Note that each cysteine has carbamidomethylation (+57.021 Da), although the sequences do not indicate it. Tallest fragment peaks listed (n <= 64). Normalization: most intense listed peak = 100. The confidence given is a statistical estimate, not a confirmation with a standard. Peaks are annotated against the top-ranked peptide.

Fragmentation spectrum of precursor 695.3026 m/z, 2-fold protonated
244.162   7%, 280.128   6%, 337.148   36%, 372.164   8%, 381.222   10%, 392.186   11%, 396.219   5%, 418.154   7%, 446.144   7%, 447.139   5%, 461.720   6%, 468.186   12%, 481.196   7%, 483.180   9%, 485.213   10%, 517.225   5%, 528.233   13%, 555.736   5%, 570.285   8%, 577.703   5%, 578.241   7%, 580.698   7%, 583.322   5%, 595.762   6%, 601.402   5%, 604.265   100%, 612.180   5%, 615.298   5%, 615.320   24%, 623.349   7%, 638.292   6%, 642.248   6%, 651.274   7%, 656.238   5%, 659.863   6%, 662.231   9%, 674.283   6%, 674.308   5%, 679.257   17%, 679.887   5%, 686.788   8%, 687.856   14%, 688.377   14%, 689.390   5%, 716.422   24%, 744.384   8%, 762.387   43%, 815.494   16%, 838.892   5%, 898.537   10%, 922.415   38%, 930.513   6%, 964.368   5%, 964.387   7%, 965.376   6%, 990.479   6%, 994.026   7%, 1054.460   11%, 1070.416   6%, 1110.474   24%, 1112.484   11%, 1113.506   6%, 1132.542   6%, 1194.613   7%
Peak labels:
  244.162 y2
  381.222 y3
  615.320 y5
  762.387 y6
  922.415 y7
  1110.474 y9
  555.736 y9++
  604.265 y10++
  280.128 b3
  337.148 b4
  468.186 b5
  744.384 y6-H2O
  686.788 prec-NH3++
  372.164 int(SFH)
Putative IDs:
1. [Gln->pyro-Glu]-QAPGMCFSFHPK | 0.99
Modifications: cyclisation to pyroglutamate on the N-terminus
Chemical formula: C63H88N16O16S2
Precursor error: -7.1 ppm
Backbone bonds with an ion: 8 of 11
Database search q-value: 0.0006
Neutral mass: 1388.591 Da
Stretches of unproven order: Q1-A2, S8-F9, P11-K12

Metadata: Experimental condition: organism: Macaca fascicularis; material: sperm. Protease: trypsin. The instrument used was timsTOF Pro.